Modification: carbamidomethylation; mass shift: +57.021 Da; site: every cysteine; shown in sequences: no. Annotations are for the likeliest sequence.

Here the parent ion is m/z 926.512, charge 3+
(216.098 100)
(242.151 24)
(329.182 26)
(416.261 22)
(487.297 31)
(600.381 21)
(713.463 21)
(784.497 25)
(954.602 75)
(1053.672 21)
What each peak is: y3 +LQR = 416.261, y4 +A = 487.297, y5 +I = 600.381, y6 +L = 713.463, y7 +A = 784.497, y9 +GL = 954.602, y10 +V = 1053.672, b3 +SGA = 216.098, b4 +L = 329.182, int. LQ = 242.151
Proposed peptide: SGALQPGGTIVEPTSGNTGVGLALIALQR
Probability: 90%
Not ruled out: nothing close
Theoretical neutral mass: 2776.5083 Da
Share of listed intensity explained: 100%
Bonds covered: 9 of 28
Precursor neutral mass: 2776.514 Da

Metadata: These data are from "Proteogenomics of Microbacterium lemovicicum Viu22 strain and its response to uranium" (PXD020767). organism=Microbacterium sp. LEw-1055. The sample: strain: Viu22. Protease used: trypsin. MS/MS acquired on Q Exactive HF.